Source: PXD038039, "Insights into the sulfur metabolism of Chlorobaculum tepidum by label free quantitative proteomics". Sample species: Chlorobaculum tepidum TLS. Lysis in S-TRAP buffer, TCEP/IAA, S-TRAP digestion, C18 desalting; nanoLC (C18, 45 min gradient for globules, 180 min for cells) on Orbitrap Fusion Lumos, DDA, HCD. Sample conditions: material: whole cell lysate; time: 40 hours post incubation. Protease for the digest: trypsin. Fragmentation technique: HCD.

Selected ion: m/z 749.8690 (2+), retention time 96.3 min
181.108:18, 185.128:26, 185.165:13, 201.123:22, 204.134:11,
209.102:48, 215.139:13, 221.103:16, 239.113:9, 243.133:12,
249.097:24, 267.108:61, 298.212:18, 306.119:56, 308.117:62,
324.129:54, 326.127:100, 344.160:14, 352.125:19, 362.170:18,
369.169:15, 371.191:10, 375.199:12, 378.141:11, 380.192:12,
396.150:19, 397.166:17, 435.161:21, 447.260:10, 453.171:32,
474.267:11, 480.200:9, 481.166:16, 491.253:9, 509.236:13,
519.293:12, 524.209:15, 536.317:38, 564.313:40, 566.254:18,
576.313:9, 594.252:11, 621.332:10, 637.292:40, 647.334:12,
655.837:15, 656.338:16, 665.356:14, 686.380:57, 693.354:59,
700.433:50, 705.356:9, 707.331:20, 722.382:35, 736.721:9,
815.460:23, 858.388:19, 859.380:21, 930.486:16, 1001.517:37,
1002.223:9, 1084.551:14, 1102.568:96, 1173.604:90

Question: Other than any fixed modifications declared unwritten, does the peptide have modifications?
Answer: No modification to report.

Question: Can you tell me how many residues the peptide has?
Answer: Residues: 14.

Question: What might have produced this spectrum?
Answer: {"GMHATADDLLVAER": "99%"}

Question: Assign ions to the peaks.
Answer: 308.12 b3-H2O, 326.13 b3, 369.17 a4, 375.20 y3, 397.17 b4, 474.27 y4, 480.20 b5-H2O, 647.33 y12-NH3²⁺, 655.84 y12²⁺, 656.34 y12²⁺ isotope, 700.43 y6, 815.46 y7, 930.49 y8, 1001.52 y9, 1084.55 y10-H2O, 1102.57 y10, 1173.60 y11

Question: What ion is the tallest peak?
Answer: m/z 326.127 is due to b3, that is, the first 3 residues (GMH), charge 1+.

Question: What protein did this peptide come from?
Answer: Pyrroline-5-carboxylate reductase (proC, Q8KG91), residues 134 to 147.